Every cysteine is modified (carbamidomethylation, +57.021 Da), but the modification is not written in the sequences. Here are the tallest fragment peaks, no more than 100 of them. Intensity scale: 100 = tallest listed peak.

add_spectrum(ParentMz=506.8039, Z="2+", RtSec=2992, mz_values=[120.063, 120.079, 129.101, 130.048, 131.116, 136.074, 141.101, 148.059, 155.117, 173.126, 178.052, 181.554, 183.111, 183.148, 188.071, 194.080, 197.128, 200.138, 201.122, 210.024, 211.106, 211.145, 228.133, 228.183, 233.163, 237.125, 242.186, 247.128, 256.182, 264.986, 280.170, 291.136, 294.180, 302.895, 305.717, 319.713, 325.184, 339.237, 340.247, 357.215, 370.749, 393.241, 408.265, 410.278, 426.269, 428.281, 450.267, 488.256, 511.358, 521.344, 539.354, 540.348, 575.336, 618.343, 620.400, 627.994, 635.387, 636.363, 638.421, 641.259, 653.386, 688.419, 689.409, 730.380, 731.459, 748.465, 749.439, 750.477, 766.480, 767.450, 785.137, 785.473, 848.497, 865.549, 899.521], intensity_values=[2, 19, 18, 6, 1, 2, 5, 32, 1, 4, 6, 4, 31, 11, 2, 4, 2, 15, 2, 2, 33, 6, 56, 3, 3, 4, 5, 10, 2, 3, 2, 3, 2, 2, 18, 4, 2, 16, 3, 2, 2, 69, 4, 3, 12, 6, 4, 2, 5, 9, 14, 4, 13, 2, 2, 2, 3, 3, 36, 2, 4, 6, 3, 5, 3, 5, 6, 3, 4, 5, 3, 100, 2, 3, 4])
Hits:
#1 LNPLKSIVE (99%)
Molecular formula: C46H81N11O14
Calculated monoisotopic mass: 1011.5964 Da
Mass error: -3.2 ppm
Explained intensity: 72%
Cleavages seen: 7 of 8
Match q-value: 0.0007
Marked peaks: 130.05 y1-H2O | 148.06 y1 | 173.13 internal SI-CO | 183.11 internal SI-H2O | 200.14 a2 | 201.12 internal SI | 211.11 b2-NH3 | 228.13 b2 | 242.19 internal LK | 247.13 y2 | 325.18 b3 | 339.24 internal PLK | 393.24 y7(2+) | 426.27 internal PLKS | 450.27 y8(2+) | 539.35 internal PLKSI | 575.34 y5 | 635.39 b6-H2O | 636.36 b6-NH3 | 638.42 internal PLKSIV | 653.39 b6 | 688.42 y6 | 748.47 b7-H2O | 749.44 b7-NH3 | 766.48 b7 | 767.45 y7-H2O | 785.47 y7 | 865.55 b8 | 899.52 y8

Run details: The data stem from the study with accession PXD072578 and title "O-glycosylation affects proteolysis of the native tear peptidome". The sample under study is from Homo sapiens. Sample conditions: material: tear fluid; extract: endogenous peptides (10 kDa filtrate). Protease: none. The measurements used Orbitrap Eclipse as the mass spectrometer and HCD for fragmentation.